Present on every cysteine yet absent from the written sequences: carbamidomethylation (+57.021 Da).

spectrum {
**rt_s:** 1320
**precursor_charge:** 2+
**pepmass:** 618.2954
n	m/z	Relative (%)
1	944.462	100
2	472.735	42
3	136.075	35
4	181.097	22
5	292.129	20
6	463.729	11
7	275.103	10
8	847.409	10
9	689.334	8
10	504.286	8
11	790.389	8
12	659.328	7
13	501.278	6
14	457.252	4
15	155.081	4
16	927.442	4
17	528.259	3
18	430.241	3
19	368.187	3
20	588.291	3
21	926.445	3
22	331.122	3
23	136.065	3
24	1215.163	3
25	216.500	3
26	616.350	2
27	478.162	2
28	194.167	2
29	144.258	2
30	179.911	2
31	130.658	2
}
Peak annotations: imm(Y) at 136.08; PG internal at 155.08; b2-NH3 at 275.10; b2 at 292.13; y4 at 430.24; y10-H2O++ at 463.73; y10++ at 472.74; y5 at 501.28; y7 at 689.33; y8 at 790.39; y9 at 847.41; y10-H2O at 926.45; y10-NH3 at 927.44; y10 at 944.46
Top hit: YQPGTGMASAPR
Confidence in the match: very strong, 99%
Calculated monoisotopic mass: 1234.5765 Da
Protein match: D-alanine--D-alanine ligase (ddl, A0A0D8FRK4)
Taxon: Ferrimicrobium acidiphilum
Another precursor seems to contribute: SENM(+15.99)VAMPQGR, 2+, precursor 618.28. Ions: b3 at 331.12; y4 at 457.25; b4 at 478.16; y5 at 588.29; y6 at 659.33

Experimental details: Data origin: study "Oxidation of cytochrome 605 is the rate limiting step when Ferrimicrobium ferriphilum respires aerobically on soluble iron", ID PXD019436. The sample derives from Ferrimicrobium acidiphilum DSM 19497. Conditions of this sample: strain: DSM 19497; material: cells. The proteins underwent trypsin digestion. MS2 spectra: HCD, acquired on Orbitrap Fusion.